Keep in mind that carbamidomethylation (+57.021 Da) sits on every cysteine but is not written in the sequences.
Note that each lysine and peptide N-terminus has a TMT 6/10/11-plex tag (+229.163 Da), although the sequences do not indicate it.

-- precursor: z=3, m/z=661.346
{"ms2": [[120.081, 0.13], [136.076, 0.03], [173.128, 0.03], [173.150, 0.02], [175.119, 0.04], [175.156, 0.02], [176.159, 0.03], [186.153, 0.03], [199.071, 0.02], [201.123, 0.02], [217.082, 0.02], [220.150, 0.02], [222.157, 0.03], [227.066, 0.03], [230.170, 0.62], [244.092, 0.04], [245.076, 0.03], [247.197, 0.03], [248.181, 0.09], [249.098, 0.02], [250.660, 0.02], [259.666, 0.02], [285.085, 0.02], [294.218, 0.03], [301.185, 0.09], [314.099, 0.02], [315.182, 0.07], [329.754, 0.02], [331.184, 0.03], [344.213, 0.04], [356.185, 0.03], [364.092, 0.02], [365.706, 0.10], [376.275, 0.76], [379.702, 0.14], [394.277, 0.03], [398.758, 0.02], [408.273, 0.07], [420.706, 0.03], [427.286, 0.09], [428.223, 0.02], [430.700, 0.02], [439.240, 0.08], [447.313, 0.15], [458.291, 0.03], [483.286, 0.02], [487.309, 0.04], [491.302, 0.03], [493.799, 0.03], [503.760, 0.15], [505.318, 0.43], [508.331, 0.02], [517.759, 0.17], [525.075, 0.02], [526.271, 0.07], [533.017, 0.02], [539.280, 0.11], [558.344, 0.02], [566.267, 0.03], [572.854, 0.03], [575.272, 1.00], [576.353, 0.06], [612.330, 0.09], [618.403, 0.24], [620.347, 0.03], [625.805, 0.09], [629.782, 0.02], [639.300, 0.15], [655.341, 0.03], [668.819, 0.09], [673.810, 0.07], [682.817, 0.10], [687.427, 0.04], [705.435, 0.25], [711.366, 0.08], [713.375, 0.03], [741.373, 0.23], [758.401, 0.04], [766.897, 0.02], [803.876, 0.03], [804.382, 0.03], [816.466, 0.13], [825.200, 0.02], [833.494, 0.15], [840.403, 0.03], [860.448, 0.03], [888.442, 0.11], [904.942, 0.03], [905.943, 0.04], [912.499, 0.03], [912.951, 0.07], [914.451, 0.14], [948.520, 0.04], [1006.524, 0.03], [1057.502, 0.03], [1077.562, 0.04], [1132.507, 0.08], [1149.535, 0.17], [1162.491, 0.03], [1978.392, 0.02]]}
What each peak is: 376.275 y1 +K, 505.318 y2 +E, 618.403 y3 +L, 705.435 y4 +S, 833.494 y5 +Q, 948.520 y6 +D, 1077.562 y7 +E, 539.280 y7²⁺, 344.213 b1 +N, 250.660 b2²⁺ +R, 315.182 b3²⁺ +E, 758.401 b4 +E, 379.702 b4²⁺, 517.759 b6²⁺ +FE, 1149.535 b7 +D, 575.272 b7²⁺, 639.300 b8²⁺ +Q, 682.817 b9²⁺ +S, 803.876 b11²⁺ +LE, 487.309 y2-H2O, 687.427 y4-H2O, 816.466 y5-NH3, 483.286 b2-NH3, 612.330 b3-NH3, 741.373 b4-NH3, 888.442 b5-NH3, 1132.507 b7-NH3, 566.267 b7-H2O²⁺, 673.810 b9-H2O²⁺, 655.341 prec-H2O³⁺, 173.128 SL-CO internal, 201.123 SL internal, 217.082 ED-CO internal, 227.066 ED-H2O internal, 244.092 DQ internal, 245.076 ED internal, 120.081 imm(F), 230.170 tag ion, 804.382 b11²⁺ isotope
Possible sequences: {"NREEFEDQSLEK": "99%"}
PTMs: only the fixed ones
Matched intensity: 69%
Cleavages seen: 11 of 11
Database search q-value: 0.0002
From protein: Nucleosome-remodeling factor subunit BPTF (BPTF, Q12830)
Protein positions: 593-604
Precursor neutral mass: 1981.016 Da
Order not fixed by the main ion series: none

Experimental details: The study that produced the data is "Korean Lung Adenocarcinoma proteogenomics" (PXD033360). The sample was sourced from Homo sapiens. Proteins were cut into peptides with trypsin. Fragmentation: HCD; instrument: Q Exactive.